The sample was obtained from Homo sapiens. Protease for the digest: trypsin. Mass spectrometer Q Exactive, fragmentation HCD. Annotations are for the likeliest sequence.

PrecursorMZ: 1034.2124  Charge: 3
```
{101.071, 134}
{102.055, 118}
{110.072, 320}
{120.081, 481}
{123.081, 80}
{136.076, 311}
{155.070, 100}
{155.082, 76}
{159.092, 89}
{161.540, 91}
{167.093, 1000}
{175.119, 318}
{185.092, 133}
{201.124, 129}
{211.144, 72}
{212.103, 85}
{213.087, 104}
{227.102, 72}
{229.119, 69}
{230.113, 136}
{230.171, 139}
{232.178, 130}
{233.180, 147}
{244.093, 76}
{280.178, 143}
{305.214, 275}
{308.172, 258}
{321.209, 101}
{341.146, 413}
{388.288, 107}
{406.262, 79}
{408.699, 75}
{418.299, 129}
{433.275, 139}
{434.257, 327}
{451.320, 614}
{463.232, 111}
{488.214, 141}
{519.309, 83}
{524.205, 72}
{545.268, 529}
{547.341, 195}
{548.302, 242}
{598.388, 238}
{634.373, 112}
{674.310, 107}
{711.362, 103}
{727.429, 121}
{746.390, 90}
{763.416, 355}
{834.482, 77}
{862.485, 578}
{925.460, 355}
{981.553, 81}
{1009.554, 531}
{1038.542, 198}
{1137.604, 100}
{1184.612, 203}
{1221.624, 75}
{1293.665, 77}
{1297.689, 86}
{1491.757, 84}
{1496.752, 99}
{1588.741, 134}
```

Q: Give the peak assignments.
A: 451.320 (y1), 598.388 (y2), 727.429 (y3), 1184.612 (y8), 1297.689 (y9), 746.390 (y10++), 434.257 (b1), 547.341 (b2), 634.373 (b3), 763.416 (b4), 862.485 (b5), 1009.554 (b6), 1221.624 (b8), 1496.752 (b10), 406.262 (a1), 981.553 (a6), 341.146 (int. PDQ), 488.214 (int. FPDQ), 101.071 (imm(Q)), 102.055 (imm(E)), 110.072 (imm(H)), 120.081 (imm(F)), 305.214 (whole tag)

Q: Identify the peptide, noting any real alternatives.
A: (+304.21)-EISEVFPDQFIH(+57.02)LGGDEVEFK(+304.21) [very likely, 90%]